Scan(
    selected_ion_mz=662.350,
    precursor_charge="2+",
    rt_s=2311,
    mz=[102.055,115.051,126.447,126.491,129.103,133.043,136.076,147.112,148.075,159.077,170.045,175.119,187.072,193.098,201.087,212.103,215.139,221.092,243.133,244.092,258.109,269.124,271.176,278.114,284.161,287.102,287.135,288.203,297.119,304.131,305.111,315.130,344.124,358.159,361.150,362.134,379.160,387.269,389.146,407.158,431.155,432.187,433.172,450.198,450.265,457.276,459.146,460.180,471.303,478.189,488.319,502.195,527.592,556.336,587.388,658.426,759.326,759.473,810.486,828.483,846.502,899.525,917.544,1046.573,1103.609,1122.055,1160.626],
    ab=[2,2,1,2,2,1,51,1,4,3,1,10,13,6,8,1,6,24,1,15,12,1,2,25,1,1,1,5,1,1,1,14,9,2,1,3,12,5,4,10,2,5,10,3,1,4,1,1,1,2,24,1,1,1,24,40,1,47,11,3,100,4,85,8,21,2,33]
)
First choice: YGGEASTAVTVLR
Probability correct: 99%
Modified residues: none | Monoisotopic mass: 1322.6830 Da | Matched intensity: 88% | Species: Sordaria macrospora | Order not fixed by the main ion series: none
Matched peaks: 102.06 immonium E | 115.05 int(GG) | 136.08 immonium Y | 159.08 int(AS) | 175.12 y(1) | 187.07 int(GE) | 193.10 a(2) | 201.09 int(EA) | 221.09 b(2) | 244.09 int(GGE) | 258.11 int(GEA) | 271.18 y(2)-NH3 | 278.11 b(3) | 288.20 y(2) | 315.13 int(GGEA) | 379.16 a(4) | 387.27 y(3) | 389.15 b(4)-H2O | 407.16 b(4) | 450.20 a(5) | 450.27 y(9)-H2O++ | 460.18 b(5)-H2O | 478.19 b(5) | 488.32 y(4) | 587.39 y(5) | 658.43 y(6) | 759.47 y(7) | 846.50 y(8) | 899.53 y(9)-H2O | 917.54 y(9) | 1046.57 y(10) | 1103.61 y(11) | 1160.63 y(12)

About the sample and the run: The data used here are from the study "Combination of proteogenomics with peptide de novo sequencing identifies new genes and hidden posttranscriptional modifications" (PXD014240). The origin of the sample is Sordaria macrospora. Recorded for this sample: strain: R19027 (wild type); genotype: wild type; genome: PRJNA391581; material: mycelium; time: 7 days; medium: BMM liquid medium; method: trypsin digestion, pH 8. The peptides come from proteins digested with trypsin.